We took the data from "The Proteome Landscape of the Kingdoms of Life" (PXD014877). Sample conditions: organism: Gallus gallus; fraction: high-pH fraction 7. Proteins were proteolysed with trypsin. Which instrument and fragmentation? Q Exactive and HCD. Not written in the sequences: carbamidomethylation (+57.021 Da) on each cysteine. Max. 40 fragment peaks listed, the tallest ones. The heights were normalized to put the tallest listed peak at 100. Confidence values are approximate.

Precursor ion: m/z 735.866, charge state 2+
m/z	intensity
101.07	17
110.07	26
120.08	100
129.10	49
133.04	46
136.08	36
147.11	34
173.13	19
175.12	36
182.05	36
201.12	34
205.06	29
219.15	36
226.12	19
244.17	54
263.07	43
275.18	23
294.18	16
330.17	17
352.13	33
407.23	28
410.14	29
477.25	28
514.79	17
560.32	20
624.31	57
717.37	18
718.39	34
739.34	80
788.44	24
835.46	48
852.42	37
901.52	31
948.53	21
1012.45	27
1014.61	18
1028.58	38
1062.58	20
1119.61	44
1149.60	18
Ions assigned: 147.11: y1 +K | 244.17: y2 +P | 407.23: y3 +Y | 835.46: y7 | 948.53: y8 +L | 1062.58: y9 +N | 1119.61: y10 +G | 205.06: b2 +M[+15.9949]G | 352.13: b3 +F | 129.10: y1-H2O | 120.08: immonium F | 136.08: immonium Y
Interpretation: M[+15.9949]GFGNLVTLDYPK
ID confidence: near certain, 99%
Share of listed intensity explained: 37%; Cleavages seen: 8 of 12; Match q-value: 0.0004; Protein: Serine/threonine-protein kinase TAO3 (TAOK3, Q9I9E0); Observed mass: 1469.717 Da; Stretches of unproven order: M1-G2, V7-D10
Another precursor seems to contribute: DM[+15.9949]FLKPDLGCCLDFSTNR/3 at m/z 735.66, with 175.12: y1 | 263.07: b2 | 410.14: b3 | 624.31: y5 | 739.34: y6 | 852.42: y7 | 1012.45: y8